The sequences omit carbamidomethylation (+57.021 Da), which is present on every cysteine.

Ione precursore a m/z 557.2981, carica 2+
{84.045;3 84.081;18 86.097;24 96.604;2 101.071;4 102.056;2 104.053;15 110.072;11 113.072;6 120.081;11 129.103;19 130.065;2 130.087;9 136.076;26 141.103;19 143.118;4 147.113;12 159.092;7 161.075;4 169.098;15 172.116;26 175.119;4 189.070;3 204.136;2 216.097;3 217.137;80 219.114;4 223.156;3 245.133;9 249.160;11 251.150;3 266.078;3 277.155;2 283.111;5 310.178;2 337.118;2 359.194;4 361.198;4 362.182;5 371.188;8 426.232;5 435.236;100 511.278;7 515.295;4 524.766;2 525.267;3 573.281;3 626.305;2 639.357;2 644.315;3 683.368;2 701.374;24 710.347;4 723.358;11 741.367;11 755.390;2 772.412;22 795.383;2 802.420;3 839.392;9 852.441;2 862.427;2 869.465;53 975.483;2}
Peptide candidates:
1. MIPAWRPDK, near certain, 99%
Calculated monoisotopic mass: 1112.5801 Da | Explained intensity: 68% | Backbone bonds with an ion: 6 of 8 | Species: Segatella baroniae | Order not fixed by the main ion series: M1-I2, P7-D8
Interpreted peaks:
{84.045;3[unassigned] 84.081;18[K-NH3 immonium] 86.097;24[L/I immonium] 96.604;2[unassigned] 101.071;4[unassigned] 102.056;2[unassigned] 104.053;15[M immonium] 110.072;11[unassigned] 113.072;6[unassigned] 120.081;11[unassigned] 129.103;19[y1-H2O] 130.065;2[unassigned] 130.087;9[y1-NH3] 136.076;26[unassigned] 141.103;19[PA-CO internal] 143.118;4[unassigned] 147.113;12[y1] 159.092;7[W immonium] 161.075;4[unassigned] 169.098;15[PA internal] 172.116;26[unassigned] 175.119;4[unassigned] 189.070;3[unassigned] 204.136;2[unassigned] 216.097;3[unassigned] 217.137;80[a2] 219.114;4[unassigned] 223.156;3[unassigned] 245.133;9[b2] 249.160;11[unassigned] 251.150;3[unassigned] 266.078;3[unassigned] 277.155;2[unassigned] 283.111;5[unassigned] 310.178;2[unassigned] 337.118;2[unassigned] 359.194;4[y3] 361.198;4[unassigned] 362.182;5[unassigned] 371.188;8[unassigned] 426.232;5[y7-H2O 2+] 435.236;100[y7 2+] 511.278;7[PAWR internal] 515.295;4[y4] 524.766;2[unassigned] 525.267;3[unassigned] 573.281;3[unassigned] 626.305;2[unassigned] 639.357;2[unassigned] 644.315;3[unassigned] 683.368;2[y5-H2O] 701.374;24[y5] 710.347;4[unassigned] 723.358;11[PAWRPD internal] 741.367;11[unassigned] 755.390;2[unassigned] 772.412;22[y6] 795.383;2[unassigned] 802.420;3[unassigned] 839.392;9[unassigned] 852.441;2[unassigned] 862.427;2[unassigned] 869.465;53[y7] 975.483;2[unassigned]}

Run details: The sample derives from Segatella baroniae B14. Sample conditions: strain: B14; material: cells; medium: M2-B. The sample was digested using trypsin. Peptides were fragmented with HCD and the spectra were recorded on Q Exactive HF.